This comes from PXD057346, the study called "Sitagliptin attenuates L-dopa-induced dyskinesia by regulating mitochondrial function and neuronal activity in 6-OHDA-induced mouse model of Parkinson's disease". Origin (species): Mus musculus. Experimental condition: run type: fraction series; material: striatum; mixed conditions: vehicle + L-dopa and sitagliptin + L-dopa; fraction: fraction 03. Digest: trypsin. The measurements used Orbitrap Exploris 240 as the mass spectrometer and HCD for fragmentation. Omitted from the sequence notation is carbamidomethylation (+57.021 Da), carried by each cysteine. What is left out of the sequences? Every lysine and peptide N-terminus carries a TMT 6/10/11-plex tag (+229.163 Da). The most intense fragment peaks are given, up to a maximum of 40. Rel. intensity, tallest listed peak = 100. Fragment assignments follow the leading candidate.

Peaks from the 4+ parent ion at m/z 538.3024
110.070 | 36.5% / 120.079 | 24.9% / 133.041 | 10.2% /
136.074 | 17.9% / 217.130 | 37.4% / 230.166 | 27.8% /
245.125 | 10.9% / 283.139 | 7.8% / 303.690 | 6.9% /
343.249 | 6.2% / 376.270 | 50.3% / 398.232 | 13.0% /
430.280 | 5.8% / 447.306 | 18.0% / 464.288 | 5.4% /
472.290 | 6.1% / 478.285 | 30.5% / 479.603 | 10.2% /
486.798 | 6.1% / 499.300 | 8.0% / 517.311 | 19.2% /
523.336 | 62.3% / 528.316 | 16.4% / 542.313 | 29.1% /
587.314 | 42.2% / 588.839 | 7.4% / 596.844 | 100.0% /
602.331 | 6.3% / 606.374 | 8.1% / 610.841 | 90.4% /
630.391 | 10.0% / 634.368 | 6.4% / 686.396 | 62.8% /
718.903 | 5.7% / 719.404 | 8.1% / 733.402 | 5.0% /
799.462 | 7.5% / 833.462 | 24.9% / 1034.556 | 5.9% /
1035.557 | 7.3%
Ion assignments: 376.270 [y1 +K] | 523.336 [y2 +F] | 686.396 [y3 +Y] | 833.462 [y4 +F] | 343.249 [b1 +L] | 472.290 [b2 +E] | 587.314 [b3 +D] | 799.462 [b5 +VL] | 478.285 [b6^2 +R] | 542.313 [b7^2 +Q] | 610.841 [b8^2 +H] | 602.331 [b8-NH3^2] | 217.130 [int. PF-CO] | 245.125 [int. PF] | 110.070 [imm H] | 120.079 [imm F] | 136.074 [imm Y] | 230.166 [tag ion]
Match: LEDVLRQHPFYFK, 99%
Modifications: only the fixed ones
Elemental formula: C97[13C]8H158N22[15N]2O24
Calculated monoisotopic mass: 2149.2090 Da
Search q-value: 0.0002
Taxon: Mus musculus
Order taken from the database: V4-L5